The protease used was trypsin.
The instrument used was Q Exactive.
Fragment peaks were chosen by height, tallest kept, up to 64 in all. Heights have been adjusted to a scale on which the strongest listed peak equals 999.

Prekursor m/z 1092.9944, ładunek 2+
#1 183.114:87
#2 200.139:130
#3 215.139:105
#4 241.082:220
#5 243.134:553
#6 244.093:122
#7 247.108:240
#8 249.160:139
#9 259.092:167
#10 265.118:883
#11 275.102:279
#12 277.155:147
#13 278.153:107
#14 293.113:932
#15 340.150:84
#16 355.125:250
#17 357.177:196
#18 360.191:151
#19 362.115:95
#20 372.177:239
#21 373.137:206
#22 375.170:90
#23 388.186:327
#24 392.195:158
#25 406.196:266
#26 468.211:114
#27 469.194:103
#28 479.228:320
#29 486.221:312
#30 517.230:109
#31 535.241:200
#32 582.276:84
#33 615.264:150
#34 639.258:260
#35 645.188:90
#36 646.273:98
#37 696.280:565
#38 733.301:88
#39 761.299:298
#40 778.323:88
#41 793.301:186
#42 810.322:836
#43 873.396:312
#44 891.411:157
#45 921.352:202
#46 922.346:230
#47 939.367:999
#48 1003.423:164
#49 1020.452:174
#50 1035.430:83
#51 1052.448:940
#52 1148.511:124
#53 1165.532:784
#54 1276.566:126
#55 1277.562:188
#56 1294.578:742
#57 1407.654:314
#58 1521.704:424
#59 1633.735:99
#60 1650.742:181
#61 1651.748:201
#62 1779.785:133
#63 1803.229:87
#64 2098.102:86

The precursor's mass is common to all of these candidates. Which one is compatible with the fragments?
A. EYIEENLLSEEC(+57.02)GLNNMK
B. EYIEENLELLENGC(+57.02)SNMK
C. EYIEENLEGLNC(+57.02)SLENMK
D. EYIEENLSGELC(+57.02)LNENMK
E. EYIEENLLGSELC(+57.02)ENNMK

Best fit: B

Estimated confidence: very strong
Annotation: 278.153 y2 | 392.195 y3 | 479.228 y4 | 639.258 y5 | 696.280 y6 | 810.322 y7 | 939.367 y8 | 1052.448 y9 | 1165.532 y10 | 1294.578 y11 | 1407.654 y12 | 1521.704 y13 | 1650.742 y14 | 1779.785 y15 | 293.113 b2 | 406.196 b3 | 535.241 b4 | 778.323 b6 | 891.411 b7 | 1020.452 b8 | 375.170 y3-NH3 | 793.301 y7-NH3 | 921.352 y8-H2O | 922.346 y8-NH3 | 1035.430 y9-NH3 | 1148.511 y10-NH3 | 1276.566 y11-H2O | 275.102 b2-H2O | 388.186 b3-H2O | 517.230 b4-H2O | 646.273 b5-H2O | 761.299 b6-NH3 | 873.396 b7-H2O | 1003.423 b8-NH3 | 265.118 a2 | 215.139 internal IE-CO | 241.082 internal EE-H2O | 243.134 internal IE | 244.093 internal EN | 249.160 internal YI-CO | 259.092 internal EE | 277.155 internal YI | 355.125 internal EEN-H2O | 357.177 internal ENL | 362.115 internal C(+57.02)SN | 372.177 internal IEE | 373.137 internal EEN | 486.221 internal IEEN | 1277.562 y11-H2O isotope | 1651.748 y14 isotope